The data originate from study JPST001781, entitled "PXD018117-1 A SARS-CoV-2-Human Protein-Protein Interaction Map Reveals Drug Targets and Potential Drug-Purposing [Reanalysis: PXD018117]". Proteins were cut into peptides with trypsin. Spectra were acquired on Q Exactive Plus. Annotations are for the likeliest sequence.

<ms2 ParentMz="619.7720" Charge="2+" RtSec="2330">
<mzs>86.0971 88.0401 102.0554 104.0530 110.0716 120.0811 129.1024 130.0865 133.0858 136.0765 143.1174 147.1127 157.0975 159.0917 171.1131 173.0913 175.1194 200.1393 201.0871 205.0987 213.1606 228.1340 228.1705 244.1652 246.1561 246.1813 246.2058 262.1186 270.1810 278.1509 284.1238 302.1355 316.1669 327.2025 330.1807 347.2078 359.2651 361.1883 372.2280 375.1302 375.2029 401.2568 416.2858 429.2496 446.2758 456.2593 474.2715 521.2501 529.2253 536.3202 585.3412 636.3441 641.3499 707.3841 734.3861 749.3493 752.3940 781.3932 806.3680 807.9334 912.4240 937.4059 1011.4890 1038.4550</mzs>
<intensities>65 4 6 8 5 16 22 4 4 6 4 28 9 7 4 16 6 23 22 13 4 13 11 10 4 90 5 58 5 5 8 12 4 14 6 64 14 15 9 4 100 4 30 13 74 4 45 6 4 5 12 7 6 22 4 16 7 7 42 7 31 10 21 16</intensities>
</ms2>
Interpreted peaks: 147.11: y1 | 278.15: y2 | 521.25: y4 | 749.35: y6 | 806.37: y7 | 937.41: y8 | 1038.46: y9 | 201.09: b2 | 302.14: b3 | 129.10: y1-H2O | 130.09: y1-NH3 | 284.12: b3-H2O | 173.09: a2 | 102.06: imm(E) | 104.05: imm(M) | 159.09: imm(W)
Interpretation: AETMGPMGWMK
P(correct): 0.99
Modified residues: none; Precursor mass error: +0.1 ppm; Share of listed intensity explained: 20%; Backbone bonds with an ion: 7 of 10; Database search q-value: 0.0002; Residues whose order the peaks leave open: A1-E2, P6-M7, G8-W9